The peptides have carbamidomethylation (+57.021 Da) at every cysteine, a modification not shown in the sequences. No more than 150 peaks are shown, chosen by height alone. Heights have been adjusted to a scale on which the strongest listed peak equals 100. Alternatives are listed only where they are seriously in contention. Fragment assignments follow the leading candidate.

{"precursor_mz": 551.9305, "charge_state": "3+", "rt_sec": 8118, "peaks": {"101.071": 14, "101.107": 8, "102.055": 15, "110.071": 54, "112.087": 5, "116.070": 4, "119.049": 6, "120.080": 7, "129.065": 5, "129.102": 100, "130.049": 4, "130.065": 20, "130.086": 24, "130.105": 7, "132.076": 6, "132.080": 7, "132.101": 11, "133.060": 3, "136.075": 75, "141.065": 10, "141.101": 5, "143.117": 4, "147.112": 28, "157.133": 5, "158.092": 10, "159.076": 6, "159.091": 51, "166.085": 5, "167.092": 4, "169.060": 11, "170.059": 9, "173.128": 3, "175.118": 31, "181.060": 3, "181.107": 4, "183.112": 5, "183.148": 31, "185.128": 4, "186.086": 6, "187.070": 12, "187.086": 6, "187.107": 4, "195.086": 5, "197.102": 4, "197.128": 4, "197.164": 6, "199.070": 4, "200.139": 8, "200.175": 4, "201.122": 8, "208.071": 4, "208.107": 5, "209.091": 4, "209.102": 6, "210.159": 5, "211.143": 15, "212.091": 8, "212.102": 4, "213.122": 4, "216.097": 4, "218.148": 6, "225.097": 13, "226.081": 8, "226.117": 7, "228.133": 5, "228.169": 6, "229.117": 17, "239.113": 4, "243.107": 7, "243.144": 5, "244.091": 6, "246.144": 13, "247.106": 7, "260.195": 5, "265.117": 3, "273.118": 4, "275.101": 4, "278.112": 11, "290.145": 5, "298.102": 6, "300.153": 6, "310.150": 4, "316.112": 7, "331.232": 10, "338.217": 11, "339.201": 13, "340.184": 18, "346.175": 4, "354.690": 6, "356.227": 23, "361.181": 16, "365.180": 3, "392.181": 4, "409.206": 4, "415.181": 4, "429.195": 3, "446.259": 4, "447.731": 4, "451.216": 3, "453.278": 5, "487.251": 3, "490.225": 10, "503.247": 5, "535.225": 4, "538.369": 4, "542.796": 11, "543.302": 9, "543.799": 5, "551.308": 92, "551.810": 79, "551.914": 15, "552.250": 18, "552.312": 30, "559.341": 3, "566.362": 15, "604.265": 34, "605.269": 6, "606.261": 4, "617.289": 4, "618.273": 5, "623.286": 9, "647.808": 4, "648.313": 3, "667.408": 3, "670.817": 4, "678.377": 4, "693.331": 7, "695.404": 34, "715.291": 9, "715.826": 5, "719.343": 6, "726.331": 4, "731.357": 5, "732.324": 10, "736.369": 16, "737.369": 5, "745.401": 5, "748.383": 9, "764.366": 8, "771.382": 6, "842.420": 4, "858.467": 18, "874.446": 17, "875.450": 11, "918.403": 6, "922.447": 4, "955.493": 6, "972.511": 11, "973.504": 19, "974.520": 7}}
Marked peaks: 101.071 [immonium Q], 102.055 [immonium E], 110.071 [immonium H], 112.087 [immonium R-NH3], 158.092 [a2+], 159.091 [immonium W], 169.060 [b2-NH3+], 175.118 [y1+], 186.086 [b2+], 273.118 [y2-NH3+], 290.145 [y2+], 298.102 [internal-EAD-H2O], 310.150 [internal-THA], 316.112 [internal-EAD], 361.181 [y3+], 490.225 [y4+], 535.225 [b5-NH3+], 604.265 [y5+], 605.269 [y5+ iso1], 606.261 [b6-NH3+], 623.286 [b6+], 670.817 [y11++], 715.291 [y6-NH3+], 719.343 [b7-NH3+], 726.331 [y12-NH3++], 732.324 [y6+], 736.369 [b7+], 737.369 [b7+ iso1], 918.403 [y7+], 922.447 [b8+]
Candidate: ANQTHALWQNEADR
How sure: 0.99
Mass error: +2.5 ppm; Share of listed intensity explained: 22%; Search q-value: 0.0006; Protein: BMA-PQN-22 (Bma-pqn-22, A0A4E9ETY6); Position in protein: 487-500; Protein's organism: Brugia malayi; Neutral mass: 1652.770 Da
Probable co-eluting peptide: KNLPIEYNL [z=2] - 132.101 [y1+], 243.144 [b2+], 246.144 [y2+], 356.227 [b3+], 409.206 [y3+], 453.278 [b4+], 566.362 [b5+], 695.404 [b6+], 748.383 [y6+], 858.467 [b7+], 972.511 [b8+]

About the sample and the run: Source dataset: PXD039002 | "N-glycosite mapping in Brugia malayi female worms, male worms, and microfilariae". The specimen is from Brugia malayi. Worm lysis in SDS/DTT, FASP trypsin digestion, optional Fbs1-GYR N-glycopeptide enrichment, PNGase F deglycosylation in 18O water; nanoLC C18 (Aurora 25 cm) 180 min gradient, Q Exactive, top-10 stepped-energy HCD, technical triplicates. The digestion used trypsin. Instrument for these spectra: Q Exactive.